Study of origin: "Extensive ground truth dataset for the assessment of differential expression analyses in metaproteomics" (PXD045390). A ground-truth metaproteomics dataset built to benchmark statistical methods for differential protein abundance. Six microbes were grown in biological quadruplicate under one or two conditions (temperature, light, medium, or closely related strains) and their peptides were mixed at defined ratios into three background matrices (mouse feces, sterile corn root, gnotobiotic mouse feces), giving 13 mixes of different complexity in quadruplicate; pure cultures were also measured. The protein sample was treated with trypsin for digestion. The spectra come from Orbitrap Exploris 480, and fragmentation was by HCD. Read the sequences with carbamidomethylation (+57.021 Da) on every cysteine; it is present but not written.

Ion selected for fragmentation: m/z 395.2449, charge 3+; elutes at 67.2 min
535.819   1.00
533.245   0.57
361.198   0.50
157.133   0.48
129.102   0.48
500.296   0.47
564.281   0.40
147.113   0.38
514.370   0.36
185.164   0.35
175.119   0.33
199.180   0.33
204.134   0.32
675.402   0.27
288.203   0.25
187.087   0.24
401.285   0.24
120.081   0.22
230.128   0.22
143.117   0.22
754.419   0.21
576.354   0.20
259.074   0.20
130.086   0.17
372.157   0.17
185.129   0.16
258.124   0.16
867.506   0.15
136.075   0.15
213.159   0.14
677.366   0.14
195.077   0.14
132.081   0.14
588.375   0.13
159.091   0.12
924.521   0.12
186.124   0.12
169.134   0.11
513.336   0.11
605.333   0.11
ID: IALRELGNLGK (0.99)
Modified residues: none
Calculated monoisotopic mass: 1182.7085 Da
Precursor mass error: +3.7 ppm
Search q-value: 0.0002
Order not fixed by the main ion series: L3-N8
Annotation: y1-H2O = 129.102; y1-NH3 = 130.086; y1 = 147.113; a2 = 157.133; b2 = 185.129; y2-H2O = 186.124; y2 = 204.134; y9++ = 500.296; y10++ = 535.819; b8 = 867.506